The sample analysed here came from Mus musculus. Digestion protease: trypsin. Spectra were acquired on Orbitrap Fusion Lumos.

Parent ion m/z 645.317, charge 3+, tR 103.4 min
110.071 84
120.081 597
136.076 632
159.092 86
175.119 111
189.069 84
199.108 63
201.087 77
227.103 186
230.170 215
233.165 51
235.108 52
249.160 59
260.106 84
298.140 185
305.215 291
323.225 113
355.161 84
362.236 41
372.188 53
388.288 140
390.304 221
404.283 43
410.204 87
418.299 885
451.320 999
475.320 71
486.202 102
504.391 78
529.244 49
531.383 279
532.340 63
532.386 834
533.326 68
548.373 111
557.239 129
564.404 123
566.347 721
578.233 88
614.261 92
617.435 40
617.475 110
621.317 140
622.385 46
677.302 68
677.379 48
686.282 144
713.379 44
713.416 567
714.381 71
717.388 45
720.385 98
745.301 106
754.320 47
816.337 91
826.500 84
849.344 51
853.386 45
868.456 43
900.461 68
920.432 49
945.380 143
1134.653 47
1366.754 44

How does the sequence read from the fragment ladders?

Precursor record: m/z 645.317 | charge 3+ | neutral mass 1932.929 Da.

Reading the y ions from the C-terminus, with water plus a proton (19.018) as the start:
y1 451.320: +432.302 = K(+304.21)
y2 566.347: +115.027 = D
y3 713.416: +147.069 = F
y4 826.500: +113.084 = L/I
Delta (MH+ - last y): 1107.44 = unidentified residues

Series: b; read from: N-terminus; start: a proton (1.007):
b2 189.069: +188.062 = a mass that would fit G + M, or S + T
b3 260.106: +71.037 = A
b5 486.202: +226.096 = a mass that would fit E + P
b6 557.239: +71.037 = A
b7 614.261: +57.022 = G
b8 745.301: +131.040 = M
b9 816.337: +71.036 = A
b10 945.380: +129.043 = E

From b 945.380, y 826.500 and the neutral mass: 163.06 = Y

These steps get as far as <gap 188.062>A<gap 226.096>AGMAEYLFDK[TMTpro], leaving the gaps open. Leu and Ile weigh the same, so both are written L.

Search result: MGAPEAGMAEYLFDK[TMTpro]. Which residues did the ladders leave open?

- MG: calculated 188.062, observed 188.062
- PE: calculated 226.095, observed 226.096
Its calculated mass is 1932.929 Da, and the precursor gives 1932.929.

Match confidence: 99%
Explained peaks: 451.320 -> y1, 566.347 -> y2, 136.076 -> imm Y, 120.081 -> imm F, 713.416 -> y3, 305.215 -> tag ion, 227.103 -> int(PE), 298.140 -> int(APE), 945.380 -> b10, 557.239 -> b6, 745.301 -> b8, 486.202 -> b5, 614.261 -> b7, 816.337 -> b9, 826.500 -> y4, 189.069 -> b2, 260.106 -> b3, 355.161 -> int(GAPE), 201.087 -> int(EA), 199.108 -> int(PE-CO), 529.244 -> a6